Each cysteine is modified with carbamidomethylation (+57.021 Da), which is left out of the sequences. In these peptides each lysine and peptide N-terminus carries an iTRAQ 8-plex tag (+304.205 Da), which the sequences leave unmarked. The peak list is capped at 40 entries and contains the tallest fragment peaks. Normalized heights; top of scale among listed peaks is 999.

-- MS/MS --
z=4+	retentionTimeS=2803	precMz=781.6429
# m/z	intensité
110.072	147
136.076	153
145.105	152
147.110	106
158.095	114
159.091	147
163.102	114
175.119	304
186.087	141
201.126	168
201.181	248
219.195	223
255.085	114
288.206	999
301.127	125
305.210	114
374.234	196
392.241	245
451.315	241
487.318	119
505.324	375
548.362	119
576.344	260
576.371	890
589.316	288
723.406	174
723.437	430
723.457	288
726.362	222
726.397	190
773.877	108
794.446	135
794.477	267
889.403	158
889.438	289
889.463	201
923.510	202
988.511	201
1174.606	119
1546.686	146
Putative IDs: {"SLAFAEDGQQLLSGGGDGQVYHWDLR": 0.99}
Modifications: only the fixed ones
Molecular formula: C131[13C]7H207N38[15N]O44
Theoretical neutral mass: 3122.5364 Da
Bond coverage: 13 of 25
Fragment ions:
  175.119 y1
  288.206 y2
  589.316 y4
  726.362 y5
  889.438 y6
  988.511 y7
  1546.686 y14
  392.241 b1
  505.324 b2
  576.371 b3
  723.437 b4
  794.477 b5
  923.510 b6
  158.095 y1-NH3
  487.318 b2-H2O
  548.362 a3
  186.087 int(GQ)
  201.126 int(LS)
  110.072 immonium H
  136.076 immonium Y
  159.091 immonium W

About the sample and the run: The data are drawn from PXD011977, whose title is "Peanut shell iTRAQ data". The analysed material came from Arachis hypogaea. Experimental condition: run type: fraction series; material: shell; extract: high-pH reversed-phase peptide fraction; itraq channels: mixed treatment conditions. The digestion used trypsin. MS instrument: TripleTOF 5600.